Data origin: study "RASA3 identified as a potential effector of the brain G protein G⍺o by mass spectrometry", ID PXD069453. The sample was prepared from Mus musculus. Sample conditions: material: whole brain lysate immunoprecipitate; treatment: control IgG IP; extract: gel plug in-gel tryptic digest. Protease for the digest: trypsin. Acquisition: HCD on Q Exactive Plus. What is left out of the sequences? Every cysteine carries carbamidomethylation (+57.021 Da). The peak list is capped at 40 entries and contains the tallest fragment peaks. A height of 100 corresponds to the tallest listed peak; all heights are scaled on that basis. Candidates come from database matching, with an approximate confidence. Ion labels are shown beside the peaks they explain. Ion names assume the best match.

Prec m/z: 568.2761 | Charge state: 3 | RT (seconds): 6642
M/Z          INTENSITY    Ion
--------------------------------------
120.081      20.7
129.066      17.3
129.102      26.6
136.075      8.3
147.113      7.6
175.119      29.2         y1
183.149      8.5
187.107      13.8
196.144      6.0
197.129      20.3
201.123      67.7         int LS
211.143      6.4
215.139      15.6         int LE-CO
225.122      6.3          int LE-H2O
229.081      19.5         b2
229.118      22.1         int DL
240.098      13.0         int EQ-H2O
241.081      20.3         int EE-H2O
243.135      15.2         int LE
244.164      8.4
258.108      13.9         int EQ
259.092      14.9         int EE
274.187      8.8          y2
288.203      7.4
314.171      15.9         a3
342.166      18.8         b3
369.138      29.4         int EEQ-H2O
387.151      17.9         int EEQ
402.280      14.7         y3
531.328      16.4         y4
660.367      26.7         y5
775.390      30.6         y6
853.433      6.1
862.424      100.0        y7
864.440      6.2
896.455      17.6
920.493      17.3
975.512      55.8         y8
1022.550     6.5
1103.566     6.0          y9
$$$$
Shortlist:
- [Acetyl]-ADLEEQLSDEEKVR (confidence 0.99)
Mods: acetylation on the N-terminus
Chemical formula: C70H115N19O30
Mass error: +0.4 ppm
Bond coverage: 11 of 13
Taxon: Mus musculus
Observed mass: 1701.806 Da